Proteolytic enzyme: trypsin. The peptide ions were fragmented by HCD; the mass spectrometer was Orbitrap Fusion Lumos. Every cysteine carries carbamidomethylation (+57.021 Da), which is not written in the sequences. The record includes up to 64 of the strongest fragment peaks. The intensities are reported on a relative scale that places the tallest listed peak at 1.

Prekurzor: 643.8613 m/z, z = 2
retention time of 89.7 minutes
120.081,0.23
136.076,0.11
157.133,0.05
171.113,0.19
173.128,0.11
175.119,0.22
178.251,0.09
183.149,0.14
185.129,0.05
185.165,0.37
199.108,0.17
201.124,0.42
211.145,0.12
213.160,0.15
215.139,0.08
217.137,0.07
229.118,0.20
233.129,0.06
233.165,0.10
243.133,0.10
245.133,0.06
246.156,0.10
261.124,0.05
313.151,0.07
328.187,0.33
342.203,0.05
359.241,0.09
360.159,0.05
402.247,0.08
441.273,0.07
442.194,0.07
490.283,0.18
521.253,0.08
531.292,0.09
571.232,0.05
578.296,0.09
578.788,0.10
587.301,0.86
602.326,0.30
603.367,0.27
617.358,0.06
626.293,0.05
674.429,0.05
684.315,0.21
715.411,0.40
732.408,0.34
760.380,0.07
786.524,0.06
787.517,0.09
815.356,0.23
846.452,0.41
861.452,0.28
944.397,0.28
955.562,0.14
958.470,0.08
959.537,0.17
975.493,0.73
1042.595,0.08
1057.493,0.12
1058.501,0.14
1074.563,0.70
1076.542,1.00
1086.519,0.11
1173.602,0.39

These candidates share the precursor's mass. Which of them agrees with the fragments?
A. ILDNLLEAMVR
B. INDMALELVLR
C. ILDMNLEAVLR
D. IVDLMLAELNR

Pick D, IVDLMLAELNR. The b and y ions that match come to 2 for A, 1 for B, 2 for C and 11 for D.

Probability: 0.99
Ions assigned:
  175.119 y(1)
  402.247 y(3)
  531.292 y(4)
  602.326 y(5)
  715.411 y(6)
  846.452 y(7)
  959.537 y(8)
  1074.563 y(9)
  213.160 b(2)
  328.187 b(3)
  441.273 b(4)
  185.165 a(2)
  360.159 int DLM
Looks chimeric with: DIIEMYMNTR, 2+, precursor 643.30. Ions: b(2) 229.118, b(3) 342.203, y(4) 521.253, y(5) 684.315, y(6) 815.356, y(7) 944.397